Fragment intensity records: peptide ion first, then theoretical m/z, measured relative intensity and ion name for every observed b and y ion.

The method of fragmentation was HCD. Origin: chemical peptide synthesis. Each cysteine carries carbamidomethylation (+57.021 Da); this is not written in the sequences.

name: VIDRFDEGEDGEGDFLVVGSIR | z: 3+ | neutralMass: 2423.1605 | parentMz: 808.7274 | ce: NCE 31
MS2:
175.119 [247] y1
213.160 [211] b2
266.166 [21] y5++
288.203 [26] y2
328.187 [61] b3
375.235 [203] y3
432.257 [904] y4
445.777 [5] y8++
466.727 [13] b8++
484.288 [92] b4
531.325 [989] y5
588.762 [35] b10++
630.393 [999] y6
631.356 [57] b5
681.794 [117] b12++
710.305 [19] b13++
743.477 [613] y7
746.383 [242] b6
767.818 [181] b14++
841.352 [24] b15++
875.426 [236] b7
890.546 [323] y8
897.413 [16] y17++
932.447 [78] b8
1005.573 [113] y9
1061.490 [285] b9
1062.594 [326] y10
1106.511 [41] y20++
1125.532 [21] b21++
1163.053 [50] y21++
1176.517 [243] b10
1191.637 [62] y11
1233.538 [140] b11
1248.658 [26] y12
1362.581 [117] b12
1363.685 [4] y13
1419.602 [16] b13
1492.728 [3] y14
1534.629 [297] b14
1681.698 [80] b15
1794.782 [30] b16

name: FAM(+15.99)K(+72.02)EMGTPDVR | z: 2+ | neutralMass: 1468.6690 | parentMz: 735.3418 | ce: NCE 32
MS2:
175.119 [340] y1
219.113 [196] b2
274.187 [999] y2
366.148 [170] b3
486.267 [267] y4
541.238 [24] b9++
566.264 [79] b4
587.315 [115] y5
598.752 [6] b10++
626.289 [77] y10++
644.336 [321] y6
661.808 [54] y11++
695.307 [89] b5
775.377 [501] y7
883.369 [4] b7
904.419 [525] y8
984.417 [15] b8
1104.535 [295] y9
1251.571 [121] y10

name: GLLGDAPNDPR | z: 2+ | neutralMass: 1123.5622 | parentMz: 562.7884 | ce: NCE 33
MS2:
171.113 [140] b2
175.119 [78] y1
272.172 [999] y2
284.197 [31] b3
299.651 [11] y5++
335.169 [4] y6++
341.218 [11] b4
387.199 [7] y3
456.245 [6] b5
477.736 [9] y9++
501.242 [41] y4
527.282 [9] b6
598.294 [199] y5
669.331 [222] y6
784.358 [90] y7
841.380 [271] y8
954.464 [66] y9

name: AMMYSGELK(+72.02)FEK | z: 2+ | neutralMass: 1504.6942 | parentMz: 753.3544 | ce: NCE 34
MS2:
147.113 [240] y1
203.085 [980] b2
276.155 [139] y2
334.125 [218] b3
423.224 [376] y3
623.340 [329] y4
680.302 [42] b11++
736.424 [234] y5
865.467 [77] y6
922.488 [502] y7
1009.520 [999] y8
1172.583 [731] y9
1303.624 [280] y10

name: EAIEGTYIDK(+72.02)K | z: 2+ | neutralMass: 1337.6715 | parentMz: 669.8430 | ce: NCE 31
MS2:
147.113 [179] y1
201.087 [999] b2
314.171 [228] b3
347.229 [768] y2
369.705 [11] y5++
420.229 [9] y6++
443.214 [49] b4
448.740 [9] y7++
462.256 [568] y3
500.235 [35] b5
513.261 [20] y8++
569.803 [18] y9++
575.340 [325] y4
738.403 [327] y5
764.346 [6] b7
839.451 [188] y6
877.430 [3] b8
896.472 [879] y7
1025.515 [646] y8
1138.599 [112] y9
1209.636 [11] y10

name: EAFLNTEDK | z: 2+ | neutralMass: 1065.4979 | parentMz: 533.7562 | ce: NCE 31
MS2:
147.113 [263] y1
201.087 [338] b2
262.140 [343] y2
348.155 [80] b3
360.182 [62] y6++
391.182 [133] y3
433.716 [40] y7++
461.239 [30] b4
492.230 [343] y4
606.273 [999] y5
676.330 [8] b6
719.357 [610] y6
805.373 [2] b7
866.425 [442] y7
920.400 [2] b8
937.463 [50] y8

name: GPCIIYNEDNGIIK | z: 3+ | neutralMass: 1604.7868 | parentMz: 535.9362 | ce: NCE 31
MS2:
147.113 [642] y1
155.081 [218] b2
187.144 [87] y3++
260.197 [284] y2
315.112 [999] b3
373.281 [100] y3
428.196 [698] b4
430.302 [140] y4
541.280 [510] b5
544.345 [336] y5
659.372 [368] y6
704.344 [166] b6
788.415 [300] y7
902.458 [455] y8

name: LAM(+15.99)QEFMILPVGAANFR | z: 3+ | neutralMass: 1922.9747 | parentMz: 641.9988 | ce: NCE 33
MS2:
175.119 [30] y1
185.128 [7] b2
254.137 [4] y4++
322.187 [12] y2
332.164 [15] b3
367.701 [3] y7++
416.227 [152] y8++
436.230 [16] y3
460.222 [21] b4
472.769 [17] y9++
507.267 [57] y4
578.305 [44] y5
589.265 [58] b5
635.326 [495] y6
734.394 [191] y7
736.333 [126] b6
831.447 [999] y8
867.374 [201] b7
944.531 [59] y9
980.458 [85] b8
1057.615 [11] y10
1093.542 [9] b9